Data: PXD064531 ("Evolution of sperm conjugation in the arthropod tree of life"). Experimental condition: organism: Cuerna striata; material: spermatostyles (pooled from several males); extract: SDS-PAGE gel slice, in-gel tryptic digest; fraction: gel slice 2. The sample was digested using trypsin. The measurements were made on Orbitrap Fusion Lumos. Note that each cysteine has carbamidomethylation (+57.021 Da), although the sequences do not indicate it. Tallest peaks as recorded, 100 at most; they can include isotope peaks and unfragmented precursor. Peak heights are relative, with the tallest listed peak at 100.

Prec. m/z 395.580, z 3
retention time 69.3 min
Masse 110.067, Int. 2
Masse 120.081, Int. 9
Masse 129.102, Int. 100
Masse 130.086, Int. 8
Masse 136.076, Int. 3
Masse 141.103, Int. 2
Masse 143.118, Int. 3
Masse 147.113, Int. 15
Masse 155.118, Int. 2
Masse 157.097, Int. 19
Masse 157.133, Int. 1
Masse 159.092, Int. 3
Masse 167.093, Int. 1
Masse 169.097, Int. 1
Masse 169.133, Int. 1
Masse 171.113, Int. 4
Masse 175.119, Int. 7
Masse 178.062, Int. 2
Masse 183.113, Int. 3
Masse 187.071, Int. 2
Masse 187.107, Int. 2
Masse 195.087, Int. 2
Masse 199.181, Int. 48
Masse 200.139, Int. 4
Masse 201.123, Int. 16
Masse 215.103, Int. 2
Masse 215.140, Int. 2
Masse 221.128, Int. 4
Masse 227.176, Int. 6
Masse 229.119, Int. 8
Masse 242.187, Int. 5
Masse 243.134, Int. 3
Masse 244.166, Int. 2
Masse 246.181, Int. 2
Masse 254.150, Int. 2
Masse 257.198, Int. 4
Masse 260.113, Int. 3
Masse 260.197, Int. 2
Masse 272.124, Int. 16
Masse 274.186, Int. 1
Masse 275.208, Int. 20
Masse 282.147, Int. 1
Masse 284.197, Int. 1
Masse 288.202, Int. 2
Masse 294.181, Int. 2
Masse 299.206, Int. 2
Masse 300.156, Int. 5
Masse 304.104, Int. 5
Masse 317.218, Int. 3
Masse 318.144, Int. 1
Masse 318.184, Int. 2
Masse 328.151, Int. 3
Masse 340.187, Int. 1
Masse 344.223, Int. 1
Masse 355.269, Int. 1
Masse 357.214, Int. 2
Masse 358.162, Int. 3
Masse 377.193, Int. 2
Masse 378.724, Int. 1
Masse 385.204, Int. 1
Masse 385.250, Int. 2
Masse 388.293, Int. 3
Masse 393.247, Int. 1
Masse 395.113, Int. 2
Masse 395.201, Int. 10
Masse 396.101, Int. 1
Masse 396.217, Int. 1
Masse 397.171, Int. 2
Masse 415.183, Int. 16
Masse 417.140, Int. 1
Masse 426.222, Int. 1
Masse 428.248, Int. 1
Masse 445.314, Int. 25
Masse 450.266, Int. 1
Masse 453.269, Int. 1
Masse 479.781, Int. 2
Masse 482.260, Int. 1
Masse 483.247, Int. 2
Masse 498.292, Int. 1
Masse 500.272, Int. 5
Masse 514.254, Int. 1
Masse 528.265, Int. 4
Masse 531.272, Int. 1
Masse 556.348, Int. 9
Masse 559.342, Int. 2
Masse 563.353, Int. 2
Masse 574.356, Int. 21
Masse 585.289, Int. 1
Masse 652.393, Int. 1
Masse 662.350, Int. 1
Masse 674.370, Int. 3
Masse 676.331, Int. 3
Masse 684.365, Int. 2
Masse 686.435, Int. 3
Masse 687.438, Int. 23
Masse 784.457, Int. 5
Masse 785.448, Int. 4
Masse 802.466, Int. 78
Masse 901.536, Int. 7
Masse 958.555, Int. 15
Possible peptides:
1. LIGVDLEGLKK (firm, 99%)
Molecular formula: C54H97N13O16 | Calculated mass: 1183.7176 Da | Backbone bonds with an ion: 9 of 10 | Protein: RIB43A-like with coiled-coils protein 2 (g.22082, A0A1B6EV17) | Position in protein: 34-44
Fragment matches:
129.102,y1-H2O
802.466,y7
199.181,a2
445.314,y4
687.438,y6
574.356,y5
275.208,y2
157.097,internal-GV
272.124,internal-GVD
415.183,internal-DLEG
201.123,internal-DL-CO
147.113,y1
958.555,y9
556.348,y5-H2O
130.086,y1-NH3
229.119,internal-DL
901.536,y8
227.176,b2
300.156,internal-LEG
784.457,y7-H2O
242.187,internal-LK
171.113,internal-IG
257.198,y2-H2O
785.448,y7-NH3
358.162,internal-DLE
243.134,internal-LE
388.293,y3
143.118,internal-IG-CO
215.140,internal-LE-CO
479.781,y9++
187.107,internal-VD-CO
215.103,internal-VD
299.206,internal-GLK
187.071,internal-EG
498.292,b5
282.147,internal-LEG-H2O
284.197,b3
428.248,internal-EGLK
344.223,y6++